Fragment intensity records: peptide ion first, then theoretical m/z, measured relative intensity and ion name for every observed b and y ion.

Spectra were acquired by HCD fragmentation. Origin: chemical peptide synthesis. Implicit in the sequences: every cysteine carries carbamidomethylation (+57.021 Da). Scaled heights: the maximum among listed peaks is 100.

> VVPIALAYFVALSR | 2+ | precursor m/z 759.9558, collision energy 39
175.12 37 y(1)
199.14 23 b(2)
262.15 15 y(2)
296.20 8 b(3)
375.24 13 y(3)
446.27 24 y(4)
480.32 2 b(5)
545.34 22 y(5)
692.41 37 y(6)
855.47 63 y(7)
926.51 81 y(8)
1039.59 49 y(9)
1110.63 100 y(10)
1223.71 20 y(11)
1320.77 35 y(12)

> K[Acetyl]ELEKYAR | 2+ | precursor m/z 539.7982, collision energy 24
175.12 15 y(1)
246.16 10 y(2)
300.16 61 b(2)
390.22 8 y(6)++
409.22 28 y(3)
413.24 23 b(3)
454.75 7 y(7)++
537.31 50 y(4)
542.28 21 b(4)
666.36 37 y(5)
670.38 3 b(5)
779.44 100 y(6)
833.44 5 b(6)
904.48 13 b(7)
908.48 21 y(7)

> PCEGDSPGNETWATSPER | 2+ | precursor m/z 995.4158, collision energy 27
175.12 6 y(1)
258.09 33 b(2)
387.13 21 b(3)
401.21 26 y(3)
444.15 9 b(4)
488.25 25 y(4)
559.18 55 b(5)
589.29 21 y(5)
646.21 27 b(6)
660.33 29 y(6)
672.81 5 y(12)++
716.33 4 y(13)++
743.27 2 b(7)
800.29 2 b(8)
846.41 20 y(7)
866.87 3 y(16)++
914.33 5 b(9)
946.89 12 y(17)++
947.46 21 y(8)
1043.37 9 b(10)
1076.50 12 y(9)
1144.42 6 b(11)
1190.54 5 y(10)
1247.57 13 y(11)
1330.50 4 b(12)
1344.62 100 y(12)
1401.54 5 b(13)
1431.65 56 y(13)
1502.59 4 b(14)
1546.68 7 y(14)
1589.62 4 b(15)
1603.70 20 y(15)
1732.74 18 y(16)
1815.71 2 b(17)
1892.77 2 y(17)

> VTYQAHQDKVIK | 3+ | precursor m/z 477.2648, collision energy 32
147.11 34 y(1)
201.12 27 b(2)
260.20 30 y(2)
359.27 7 y(3)
434.26 13 y(7)++
469.77 19 y(8)++
487.36 14 y(4)
533.80 19 y(9)++
536.26 14 b(9)++
602.39 8 y(5)
615.34 90 y(10)++
665.86 100 y(11)++
730.45 16 y(6)
867.50 22 y(7)
938.54 27 y(8)
1066.60 6 y(9)
1071.52 6 b(9)

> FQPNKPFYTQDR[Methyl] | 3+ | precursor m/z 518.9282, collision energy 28
189.13 9 y(1)
276.13 29 b(2)
304.16 1 y(2)
432.22 2 y(3)
470.73 4 y(7)++
533.27 9 y(4)
534.78 16 y(8)++
591.80 6 y(9)++
640.33 66 y(10)++
696.33 15 y(5)
843.40 7 y(6)
940.45 100 y(7)
1068.55 7 y(8)

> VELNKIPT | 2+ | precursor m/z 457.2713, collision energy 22
217.12 100 y(2)
229.12 77 b(2)
330.20 3 y(3)
342.20 7 b(3)
343.22 6 y(6)++
397.74 6 b(7)++
407.74 4 y(7)++
456.25 2 b(4)
458.30 4 y(4)
572.34 16 y(5)
584.34 14 b(5)
685.42 69 y(6)
697.42 86 b(6)
814.47 12 y(7)

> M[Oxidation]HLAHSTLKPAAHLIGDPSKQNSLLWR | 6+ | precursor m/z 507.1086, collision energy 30
175.12 19 y(1)
237.64 7 y(3)++
285.10 8 b(2)
303.64 5 b(5)++
347.16 4 b(6)++
361.20 54 y(2)
378.20 1 b(10)+++
397.68 3 b(7)++
398.19 8 b(3)
410.23 8 y(10)+++
454.23 3 b(8)++
469.22 4 b(4)
471.25 23 b(13)+++
474.28 100 y(3)
508.94 22 b(14)+++
518.27 6 b(9)++
522.80 3 y(8)++
546.64 6 b(15)+++
565.64 2 b(16)+++
566.32 7 y(9)++
587.37 18 y(4)
603.99 31 b(17)+++
614.84 20 y(10)++
636.34 2 b(18)+++
637.84 2 b(12)++
665.35 10 b(19)+++
674.40 7 y(5)
700.87 9 y(12)++
706.37 17 b(13)++
762.91 4 b(14)++
788.44 6 y(6)
905.48 10 b(17)++
907.45 4 b(8)
916.50 8 y(7)
997.52 2 b(19)++